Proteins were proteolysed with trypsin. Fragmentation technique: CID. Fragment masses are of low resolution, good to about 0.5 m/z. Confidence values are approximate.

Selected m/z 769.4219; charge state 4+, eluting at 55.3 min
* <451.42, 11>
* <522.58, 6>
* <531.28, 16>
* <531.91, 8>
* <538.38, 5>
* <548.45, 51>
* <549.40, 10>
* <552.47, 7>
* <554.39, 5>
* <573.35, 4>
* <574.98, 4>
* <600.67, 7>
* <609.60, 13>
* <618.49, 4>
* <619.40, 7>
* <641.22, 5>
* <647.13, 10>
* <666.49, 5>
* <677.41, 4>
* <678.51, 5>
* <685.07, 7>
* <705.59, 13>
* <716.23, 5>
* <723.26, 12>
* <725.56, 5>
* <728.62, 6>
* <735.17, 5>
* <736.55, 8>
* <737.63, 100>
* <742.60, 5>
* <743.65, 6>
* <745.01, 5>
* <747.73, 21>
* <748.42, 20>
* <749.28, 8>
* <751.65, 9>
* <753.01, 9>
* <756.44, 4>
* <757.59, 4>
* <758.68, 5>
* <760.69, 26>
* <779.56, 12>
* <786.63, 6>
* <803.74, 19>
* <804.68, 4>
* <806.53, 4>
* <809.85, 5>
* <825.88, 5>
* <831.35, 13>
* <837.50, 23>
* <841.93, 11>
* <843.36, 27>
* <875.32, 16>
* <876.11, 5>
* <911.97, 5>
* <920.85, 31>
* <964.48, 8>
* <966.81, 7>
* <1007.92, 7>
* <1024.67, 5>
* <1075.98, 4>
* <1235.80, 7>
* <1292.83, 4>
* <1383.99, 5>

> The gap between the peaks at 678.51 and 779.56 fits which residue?
The two peaks differ by 101.05; this matches threonine (T), residue mass 101.05.

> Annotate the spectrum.
y1 (451.42) | y2 (548.45) | y3 (619.40) | y4 (747.73) | y13++ (786.63) | y16++ (920.85) | y18++ (1007.92) | b4 (678.51) | b5 (779.56) | b10 (1235.80) | b8++ or y2-NH3 (531.28) | y2 iso1 (549.40)

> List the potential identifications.
[TMTpro]-GTSQTPNASSPGNPTALANGTVQAPK[TMTpro] (prob. 99%)

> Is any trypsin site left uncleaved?
Count: 0.

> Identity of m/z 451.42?
The signal at m/z 451.42 is annotated y1: the last residue (K), charge 1+.

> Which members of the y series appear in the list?
y1, y2, y3, y4, y13, y16 and y18.